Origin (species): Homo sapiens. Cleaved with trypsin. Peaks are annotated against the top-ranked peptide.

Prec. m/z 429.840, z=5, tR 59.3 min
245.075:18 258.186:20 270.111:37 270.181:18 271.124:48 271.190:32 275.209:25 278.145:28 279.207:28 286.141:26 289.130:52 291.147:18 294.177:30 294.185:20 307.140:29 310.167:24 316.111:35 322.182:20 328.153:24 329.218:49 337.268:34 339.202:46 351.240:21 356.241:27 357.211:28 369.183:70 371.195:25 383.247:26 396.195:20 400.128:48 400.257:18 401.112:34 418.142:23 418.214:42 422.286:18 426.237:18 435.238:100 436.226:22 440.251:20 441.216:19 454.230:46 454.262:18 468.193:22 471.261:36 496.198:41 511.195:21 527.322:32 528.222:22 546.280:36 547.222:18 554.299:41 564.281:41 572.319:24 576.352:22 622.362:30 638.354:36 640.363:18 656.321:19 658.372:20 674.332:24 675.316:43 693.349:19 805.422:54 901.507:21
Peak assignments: y2 +KK = 275.209; y3 +C[+57.0215] = 435.238; y4 +E = 564.281; y6 +LQ = 805.422; b3 +KDI = 357.211; b4 +N = 471.261; y3-NH3 = 418.214; y4-H2O = 546.280; y5-H2O = 674.332; y5-NH3 = 675.316; b3-H2O = 339.202; b4-NH3 = 454.230; b5-H2O = 554.299; b5-NH3²⁺ = 278.145; a3 = 329.218; parent-H2O⁵⁺ = 426.237; int(DAV) = 286.141; int(EDA) = 316.111; int(LQE) = 371.195
Sequence: KDINTIEDAVKLLQEC[+57.0215]KK - fairly high
Mods: carbamidomethylation on C16
Formula: C92H161N25O31S
Matched intensity: 38%
Bond coverage: 6 of 17
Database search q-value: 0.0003
Measured neutral mass: 2144.164 Da
Residues the ladder does not order: K1-I3, T5-L12, L13-Q14